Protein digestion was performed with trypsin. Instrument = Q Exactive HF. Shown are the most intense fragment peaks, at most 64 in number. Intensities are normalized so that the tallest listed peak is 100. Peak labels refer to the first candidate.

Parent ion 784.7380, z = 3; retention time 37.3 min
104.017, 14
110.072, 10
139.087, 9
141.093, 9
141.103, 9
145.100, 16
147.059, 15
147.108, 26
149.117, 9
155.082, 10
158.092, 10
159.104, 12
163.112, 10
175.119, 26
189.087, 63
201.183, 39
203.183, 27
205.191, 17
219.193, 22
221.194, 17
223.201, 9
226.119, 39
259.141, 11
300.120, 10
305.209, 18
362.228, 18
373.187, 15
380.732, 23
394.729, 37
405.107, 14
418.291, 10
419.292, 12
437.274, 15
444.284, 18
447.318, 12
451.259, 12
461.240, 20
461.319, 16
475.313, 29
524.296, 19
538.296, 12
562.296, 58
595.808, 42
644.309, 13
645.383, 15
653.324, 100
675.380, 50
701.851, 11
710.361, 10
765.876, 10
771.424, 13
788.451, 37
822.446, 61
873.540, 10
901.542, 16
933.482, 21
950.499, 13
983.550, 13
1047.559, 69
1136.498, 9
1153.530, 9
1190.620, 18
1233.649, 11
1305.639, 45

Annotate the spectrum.
653.32  b8²⁺
1047.56  y10
822.45  y8
562.30  y6
675.38  y7
1305.64  b8
595.81  b7²⁺
226.12  int(PQ)
788.45  b4
394.73  b4²⁺
175.12  y1
933.48  y9-NH3
461.24  y5
1190.62  b7
901.54  b5
461.32  b1
373.19  int(PQF)
405.11  int(C(pam)DD)
950.50  y9
644.31  b8-H2O²⁺
771.42  b4-NH3
538.30  b6²⁺
259.14  y2-NH3
701.85  b9²⁺
765.88  b10²⁺
873.54  a5
158.09  y1-NH3

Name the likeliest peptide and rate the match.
{"(itraq8)-RPTEIC(pam)DDPQFITGGATR": "90%"}